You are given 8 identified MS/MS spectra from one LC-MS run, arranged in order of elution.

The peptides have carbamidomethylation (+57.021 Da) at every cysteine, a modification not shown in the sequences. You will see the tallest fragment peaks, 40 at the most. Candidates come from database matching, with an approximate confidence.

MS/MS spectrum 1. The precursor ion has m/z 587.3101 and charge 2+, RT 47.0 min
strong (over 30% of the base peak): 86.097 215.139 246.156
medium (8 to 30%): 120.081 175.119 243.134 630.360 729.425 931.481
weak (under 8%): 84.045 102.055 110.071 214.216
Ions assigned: 84.045 is immonium E-H2O | 86.097 is immonium L/I | 102.055 is immonium E | 175.119 is y1 | 215.139 is a2 | 243.134 is b2 | 246.156 is y2 | 630.360 is y6 | 729.425 is y7 | 931.481 is y9
Best candidate: IESDVAVVDAR
Probability: 98%
Elemental formula: C49H84N14O19

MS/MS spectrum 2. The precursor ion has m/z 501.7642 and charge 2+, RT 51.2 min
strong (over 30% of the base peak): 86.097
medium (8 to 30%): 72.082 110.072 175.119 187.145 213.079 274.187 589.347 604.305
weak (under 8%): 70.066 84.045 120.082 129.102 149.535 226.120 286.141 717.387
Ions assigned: 72.082 is immonium V | 86.097 is immonium L/I | 175.119 is y1 | 274.187 is y2 | 286.141 is b3 | 604.305 is y5 | 717.387 is y6
Best candidate: DGIINTDVR
Probability: 99%
Elemental formula: C41H71N13O16

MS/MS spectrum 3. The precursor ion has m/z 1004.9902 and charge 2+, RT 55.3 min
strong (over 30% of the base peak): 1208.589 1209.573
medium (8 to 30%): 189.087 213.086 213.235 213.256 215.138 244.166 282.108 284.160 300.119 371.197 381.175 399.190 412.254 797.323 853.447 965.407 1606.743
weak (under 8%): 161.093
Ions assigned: 161.093 is a2 | 189.087 is b2 | 213.086 is internal PD | 215.138 is internal LT | 244.166 is y2 | 282.108 is internal PDS-H2O | 284.160 is b3-H2O | 300.119 is internal PDS | 399.190 is internal PDSV | 412.254 is y4 | 853.447 is y8 | 1208.589 is y11 | 1606.743 is y15
Best candidate: TSLTPDSVPEEPESQPAPK
Probability: 90%
Elemental formula: C86H137N21O34

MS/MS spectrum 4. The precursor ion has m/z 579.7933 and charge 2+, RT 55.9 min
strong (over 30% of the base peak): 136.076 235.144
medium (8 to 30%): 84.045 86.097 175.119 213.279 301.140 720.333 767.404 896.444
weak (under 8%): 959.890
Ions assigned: 84.045 is immonium E-H2O | 86.097 is immonium L/I | 136.076 is immonium Y | 175.119 is y1 | 235.144 is a2 | 767.404 is y7 | 896.444 is y8
Best candidate: YVESLSAYAR
Probability: 90%
Elemental formula: C52H79N13O17

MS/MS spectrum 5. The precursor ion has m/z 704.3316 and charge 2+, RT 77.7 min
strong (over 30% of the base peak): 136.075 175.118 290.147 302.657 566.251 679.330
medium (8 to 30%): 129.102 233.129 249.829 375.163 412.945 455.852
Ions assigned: 136.075 is immonium Y | 175.118 is y1 | 290.147 is y2 | 566.251 is y4 | 679.330 is y5
Best candidate: (pyro)-QDPYNKLFEDR
Probability: 90%
Elemental formula: C63H90N16O21

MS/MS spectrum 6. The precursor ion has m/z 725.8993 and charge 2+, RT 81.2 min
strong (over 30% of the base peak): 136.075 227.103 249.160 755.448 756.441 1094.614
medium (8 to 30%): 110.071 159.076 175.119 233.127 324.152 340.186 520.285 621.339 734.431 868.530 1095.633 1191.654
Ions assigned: 159.076 is b2 | 175.119 is y1 | 324.152 is internal PPE | 340.186 is internal PEL | 755.448 is y7 | 868.530 is y8 | 1094.614 is y10 | 1191.654 is y11
Best candidate: TGTPPELPAEIIGR
Probability: 90%
Elemental formula: C64H107N17O21

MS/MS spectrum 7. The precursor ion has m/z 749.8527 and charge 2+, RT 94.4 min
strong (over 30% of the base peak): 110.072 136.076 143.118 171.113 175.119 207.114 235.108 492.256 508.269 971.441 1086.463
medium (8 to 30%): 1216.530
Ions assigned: 136.076 is immonium Y | 143.118 is a2 | 171.113 is b2 | 175.119 is y1 | 508.269 is y3 | 971.441 is y8 | 1086.463 is y9
Best candidate: AVIEDAGYGDWFR
Probability: 90%
Elemental formula: C69H95N17O21

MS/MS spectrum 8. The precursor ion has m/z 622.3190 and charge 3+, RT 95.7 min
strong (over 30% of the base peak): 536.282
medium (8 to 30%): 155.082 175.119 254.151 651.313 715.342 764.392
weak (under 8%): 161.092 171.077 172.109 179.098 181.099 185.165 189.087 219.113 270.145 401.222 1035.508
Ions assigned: 155.082 is internal PG | 161.092 is a2 | 171.077 is b2-H2O | 175.119 is y1 | 189.087 is b2 | 219.113 is internal FA | 254.151 is internal VPG | 270.145 is b3-H2O | 401.222 is internal PGVF | 536.282 is y4 | 651.313 is y5 | 764.392 is y6 | 1035.508 is y9
Best candidate: TSVPGVFAAGDVIDPTYR
Probability: 90%
Elemental formula: C84H129N21O27

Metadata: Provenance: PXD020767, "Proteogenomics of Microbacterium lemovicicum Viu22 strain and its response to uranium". Taxon: Microbacterium sp. LEw-1055. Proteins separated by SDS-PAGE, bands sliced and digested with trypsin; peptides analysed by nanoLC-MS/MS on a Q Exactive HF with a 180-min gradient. Proteolytic enzyme: trypsin. Acquired on Q Exactive HF.